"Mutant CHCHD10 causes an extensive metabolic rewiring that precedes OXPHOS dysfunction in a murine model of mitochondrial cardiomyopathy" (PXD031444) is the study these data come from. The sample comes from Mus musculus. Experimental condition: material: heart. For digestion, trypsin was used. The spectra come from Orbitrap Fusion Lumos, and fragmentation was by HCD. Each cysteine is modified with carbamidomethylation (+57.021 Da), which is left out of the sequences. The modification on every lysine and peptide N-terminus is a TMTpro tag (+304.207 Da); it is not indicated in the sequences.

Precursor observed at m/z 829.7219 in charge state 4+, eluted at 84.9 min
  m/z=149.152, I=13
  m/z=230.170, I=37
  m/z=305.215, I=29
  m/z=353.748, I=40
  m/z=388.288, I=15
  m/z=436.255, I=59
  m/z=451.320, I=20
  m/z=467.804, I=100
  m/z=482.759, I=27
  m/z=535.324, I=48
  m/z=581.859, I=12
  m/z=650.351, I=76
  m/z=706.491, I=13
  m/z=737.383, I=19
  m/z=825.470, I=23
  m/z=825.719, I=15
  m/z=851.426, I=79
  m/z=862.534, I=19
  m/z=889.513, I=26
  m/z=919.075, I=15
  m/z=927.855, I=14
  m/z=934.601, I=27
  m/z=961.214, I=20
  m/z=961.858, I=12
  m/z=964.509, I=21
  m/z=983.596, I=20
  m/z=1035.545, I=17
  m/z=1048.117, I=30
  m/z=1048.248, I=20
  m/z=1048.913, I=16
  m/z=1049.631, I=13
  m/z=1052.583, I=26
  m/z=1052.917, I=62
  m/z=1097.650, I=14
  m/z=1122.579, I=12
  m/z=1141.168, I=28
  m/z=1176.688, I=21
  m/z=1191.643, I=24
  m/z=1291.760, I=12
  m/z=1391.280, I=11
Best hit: MVN[+0.9840]SNLASVEELKEIDVEVRK
Conf.: secure, 99%
Elemental formula: C126[13C]21H250N30[15N]6O46S | Precursor mass error: +0.2 ppm | Cleavages seen: 18 of 20 | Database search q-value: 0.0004 | Taxon: Mus musculus | Order not fixed by the main ion series: V17-E18, V19-R20
Assigned peaks: 305.215 = cleaved tag, 353.748 = y3^2, 436.255 = b1, 451.320 = y1, 467.804 = y5^2, 535.324 = b2, 581.859 = y7^2, 650.351 = b3, 706.491 = y3, 737.383 = b4, 825.470 = precursor-NH3^4, 825.719 = precursor-NH3^4+i, 851.426 = b5, 862.534 = y9^2, 889.513 = y18^3, 919.075 = y10^2, 927.855 = y19^3, 934.601 = y5, 964.509 = b6, 983.596 = y11^2, 1035.545 = b7, 1048.117 = y12^2, 1049.631 = y6, 1097.650 = y13^2, 1122.579 = b8, 1141.168 = y14^2, 1176.688 = y15^2, 1191.643 = b16^2, 1291.760 = y8, 1391.280 = y19^2